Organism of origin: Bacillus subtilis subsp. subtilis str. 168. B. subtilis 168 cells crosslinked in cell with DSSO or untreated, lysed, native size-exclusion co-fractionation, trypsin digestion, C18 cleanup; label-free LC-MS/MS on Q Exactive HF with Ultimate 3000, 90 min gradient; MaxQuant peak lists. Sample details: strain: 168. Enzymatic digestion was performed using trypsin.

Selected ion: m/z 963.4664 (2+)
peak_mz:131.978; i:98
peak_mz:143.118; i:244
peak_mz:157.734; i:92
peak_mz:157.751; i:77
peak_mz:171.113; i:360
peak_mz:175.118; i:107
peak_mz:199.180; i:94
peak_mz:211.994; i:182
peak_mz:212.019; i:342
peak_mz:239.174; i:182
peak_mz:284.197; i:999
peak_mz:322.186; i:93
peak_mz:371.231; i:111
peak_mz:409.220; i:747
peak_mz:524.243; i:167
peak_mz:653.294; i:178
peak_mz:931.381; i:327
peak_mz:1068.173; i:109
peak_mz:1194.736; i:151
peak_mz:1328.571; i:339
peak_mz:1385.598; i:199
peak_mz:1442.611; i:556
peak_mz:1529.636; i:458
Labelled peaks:
* 175.118 = y_1
* 322.186 = y_2
* 409.220 = y_3
* 524.243 = y_4
* 653.294 = y_5
* 931.381 = y_7
* 1328.571 = y_11
* 1385.598 = y_12
* 1442.611 = y_13
* 1529.636 = y_14
* 171.113 = b_2
* 284.197 = b_3
* 143.118 = a_2
* 371.231 = internal ILSG
Peptide: GIILSGGPNSVYDEN(deam)SFR
ID confidence: 99%
Lower-ranked matches: -
Calculated mass: 1924.9167 Da
Error: +0.8 ppm
Matched intensity: 79%
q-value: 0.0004
Protein: GMP synthase [glutamine-hydrolyzing] (guaA, P29727)
Location: 52-69
Measured neutral mass: 1924.918 Da